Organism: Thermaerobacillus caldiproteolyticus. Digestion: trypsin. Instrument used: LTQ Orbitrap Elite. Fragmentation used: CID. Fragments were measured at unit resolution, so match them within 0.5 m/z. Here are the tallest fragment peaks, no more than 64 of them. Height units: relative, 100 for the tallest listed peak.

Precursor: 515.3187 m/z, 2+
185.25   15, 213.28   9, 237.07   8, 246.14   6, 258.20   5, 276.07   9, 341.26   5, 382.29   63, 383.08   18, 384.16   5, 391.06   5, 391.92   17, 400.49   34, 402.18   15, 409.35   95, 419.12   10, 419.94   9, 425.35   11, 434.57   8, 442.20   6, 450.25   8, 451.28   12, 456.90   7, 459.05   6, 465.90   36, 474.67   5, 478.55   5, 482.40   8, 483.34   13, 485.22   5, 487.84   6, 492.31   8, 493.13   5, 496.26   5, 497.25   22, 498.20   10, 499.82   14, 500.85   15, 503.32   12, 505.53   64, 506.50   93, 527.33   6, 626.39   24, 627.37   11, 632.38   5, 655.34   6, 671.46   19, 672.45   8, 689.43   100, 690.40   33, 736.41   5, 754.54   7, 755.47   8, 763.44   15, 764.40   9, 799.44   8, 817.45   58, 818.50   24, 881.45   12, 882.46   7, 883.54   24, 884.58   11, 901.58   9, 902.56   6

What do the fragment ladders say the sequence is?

The precursor has m/z 515.3187 and charge 2+, which gives a neutral mass of 1028.623 Da.

Reading the y ions from the C-terminus, with water plus a proton (19.018) as the start:
y2 276.07: +257.05 = possibly A + W, or C(+57.02) + P, or E + K/Q, or R + T (order not shown)
y4 503.32: +227.25 = possibly A + R, or K/Q + V, or L/I + N (order not shown)
y5 632.38: +129.06 = E
y6 689.43: +57.05 = G
y7 817.45: +128.02 = K/Q
Gap from the last y ion to MH+: 212.18 = possibly D + P, or L/I + V (order not shown)

b-ion series, N-terminus onward, starting at 1.007 (a proton):
b2 213.28: +212.27 = possibly D + P, or L/I + V (order not shown)
b3 341.26: +127.98 = K/Q
b 527.33: +186.07 = possibly W, or A + D, or E + G, or S + V (order not shown)
b 655.34: +128.01 = K/Q
b 754.54: +99.20 = V
b 883.54: +129.00 = E
From the last b ion to the whole peptide (MH+ - H2O): 128.08 = K/Q

Partial sequence: [212.27](K/Q)GE(K/Q)VE(K/Q).

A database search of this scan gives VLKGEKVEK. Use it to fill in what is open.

212.27 = VL (calculated 212.152)
Calculated mass 1028.623 Da; observed 1028.623 Da.

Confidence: almost certain
Peak annotations: 185.25: a2 | 213.28: b2 | 258.20: y2-18 | 276.07: y2 | 341.26: b3 | 409.35: y7^2 | 465.90: y8^2 | 485.22: y4-18 | 503.32: y4 | 506.50: precursor-18^2 | 527.33: b5 | 632.38: y5 | 655.34: b6 | 671.46: y6-18 | 689.43: y6 | 690.40: y6 13C | 736.41: b7-18 | 754.54: b7 | 799.44: y7-18 | 817.45: y7 | 818.50: y7 13C | 883.54: b8 | 884.58: b8 13C